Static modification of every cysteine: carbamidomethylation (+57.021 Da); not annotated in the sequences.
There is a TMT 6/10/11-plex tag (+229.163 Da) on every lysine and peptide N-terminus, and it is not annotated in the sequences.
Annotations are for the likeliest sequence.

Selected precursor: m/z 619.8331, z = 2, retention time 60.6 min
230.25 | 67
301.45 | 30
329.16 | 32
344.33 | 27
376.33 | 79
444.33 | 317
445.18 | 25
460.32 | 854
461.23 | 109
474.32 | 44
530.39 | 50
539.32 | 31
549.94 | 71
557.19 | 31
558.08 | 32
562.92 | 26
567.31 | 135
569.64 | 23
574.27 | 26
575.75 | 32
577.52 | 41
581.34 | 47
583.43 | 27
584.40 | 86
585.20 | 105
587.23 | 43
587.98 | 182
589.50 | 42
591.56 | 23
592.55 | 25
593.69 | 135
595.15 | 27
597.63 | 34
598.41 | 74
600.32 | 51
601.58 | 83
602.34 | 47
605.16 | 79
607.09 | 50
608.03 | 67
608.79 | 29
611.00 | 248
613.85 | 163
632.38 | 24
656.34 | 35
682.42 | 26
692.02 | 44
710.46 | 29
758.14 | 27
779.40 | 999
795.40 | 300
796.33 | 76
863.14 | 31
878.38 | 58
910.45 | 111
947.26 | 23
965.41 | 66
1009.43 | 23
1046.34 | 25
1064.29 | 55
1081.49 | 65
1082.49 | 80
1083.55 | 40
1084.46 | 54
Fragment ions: 460.32 is y_4, 632.38 is y_6, 795.40 is y_7, 910.45 is y_8, 329.16 is b_1, 444.33 is b_2, 779.40 is b_5, 878.38 is b_6, 965.41 is b_7, 611.00 is precursor-H2O++, 445.18 is b_2 iso1, 461.23 is y_4 iso1, 796.33 is y_7 iso1
Interpretation: VDYGDVSVR (very strong)
Modified residues: only the fixed ones | Formula: C51[13C]4H88N13[15N]O18 | Mass error: +0.9 ppm | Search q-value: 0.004 | Protein match: Polypeptide N-acetylgalactosaminyltransferase 13 (Galnt13, Q8CF93) | Neutral mass: 1237.652 Da | Residues whose order the peaks leave open: G4-D5, V8-R9

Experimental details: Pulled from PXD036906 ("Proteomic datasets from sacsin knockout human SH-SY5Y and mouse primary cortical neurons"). The sample material stems from Mus musculus. Proteolytic enzyme: trypsin. Fragment ions were generated by CID. Fragments were measured at unit resolution, so match them within 0.5 m/z.